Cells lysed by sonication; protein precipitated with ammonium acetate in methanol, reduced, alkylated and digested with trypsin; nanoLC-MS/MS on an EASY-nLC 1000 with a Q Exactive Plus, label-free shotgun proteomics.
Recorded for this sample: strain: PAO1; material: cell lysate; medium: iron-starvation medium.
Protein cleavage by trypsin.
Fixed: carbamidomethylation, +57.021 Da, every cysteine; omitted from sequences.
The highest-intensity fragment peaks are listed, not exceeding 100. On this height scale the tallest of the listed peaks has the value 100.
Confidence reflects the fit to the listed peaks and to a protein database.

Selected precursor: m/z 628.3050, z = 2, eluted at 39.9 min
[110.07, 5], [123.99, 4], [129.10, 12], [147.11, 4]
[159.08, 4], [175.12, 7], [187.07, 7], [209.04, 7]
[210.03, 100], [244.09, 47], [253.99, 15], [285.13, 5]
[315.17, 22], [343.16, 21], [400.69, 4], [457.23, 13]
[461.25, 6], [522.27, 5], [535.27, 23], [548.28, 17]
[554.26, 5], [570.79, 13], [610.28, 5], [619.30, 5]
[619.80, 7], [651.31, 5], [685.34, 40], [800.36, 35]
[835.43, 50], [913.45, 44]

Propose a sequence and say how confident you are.
1. DAGVLDHSASQR 99%

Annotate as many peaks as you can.
110.07 [imm H] | 159.08 [a2] | 175.12 [y1] | 187.07 [b2] | 244.09 [b3] | 315.17 [a4] | 343.16 [b4] | 400.69 [y7++] | 457.23 [y8++] | 461.25 [y4] | 535.27 [y10++] | 548.28 [y5] | 570.79 [y11++] | 619.30 [precursor-H2O++] | 685.34 [y6] | 800.36 [y7] | 913.45 [y8]

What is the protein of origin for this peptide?
DUF4823 domain-containing protein (PA2955, Q9HZP3), residues 36 to 47.